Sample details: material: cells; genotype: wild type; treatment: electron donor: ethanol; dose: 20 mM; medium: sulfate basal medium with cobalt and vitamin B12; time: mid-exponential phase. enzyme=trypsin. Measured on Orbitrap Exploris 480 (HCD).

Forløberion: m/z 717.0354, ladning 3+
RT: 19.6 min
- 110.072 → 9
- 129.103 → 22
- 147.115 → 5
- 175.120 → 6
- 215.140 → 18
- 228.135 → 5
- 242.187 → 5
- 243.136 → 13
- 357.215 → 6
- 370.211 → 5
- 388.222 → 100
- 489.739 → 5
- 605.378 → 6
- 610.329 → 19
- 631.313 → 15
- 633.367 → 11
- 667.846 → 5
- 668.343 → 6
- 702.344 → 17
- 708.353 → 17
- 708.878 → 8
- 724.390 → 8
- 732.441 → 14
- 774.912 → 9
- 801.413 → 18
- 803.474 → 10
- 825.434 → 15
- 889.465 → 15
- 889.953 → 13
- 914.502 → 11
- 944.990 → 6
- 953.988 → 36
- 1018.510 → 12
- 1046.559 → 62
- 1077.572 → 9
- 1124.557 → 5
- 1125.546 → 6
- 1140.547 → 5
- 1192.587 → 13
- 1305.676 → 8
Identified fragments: 175.120 [y1]; 610.329 [y9^2]; 667.846 [y10^2]; 724.390 [y11^2]; 774.912 [y12^2]; 825.434 [y13^2]; 889.465 [y15^2]; 953.988 [y16^2]; 1018.510 [y17^2]; 243.136 [b2]; 702.344 [b7]; 944.990 [y16-H2O^2]; 215.140 [a2]; 668.343 [y10^2 iso1]
First choice: IEEGATTLDYEPEEIKRR (99%)
Molecular formula: C92H149N25O34
Error: +6.7 ppm
Bonds covered: 9 of 17
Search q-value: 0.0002
Order taken from the database: G4-A5, Y10-R17
Likely also present: KLDYLVAGADPGSK (2+, m/z 717.40): 147.115 [y1]; 242.187 [b2]; 357.215 [b3]; 388.222 [y4]; 631.313 [y7]; 633.367 [b5]; 732.441 [b6]; 801.413 [y9]; 803.474 [b7]; 914.502 [y10]; 1046.559 [b10]; 1077.572 [y11]; 1305.676 [y13]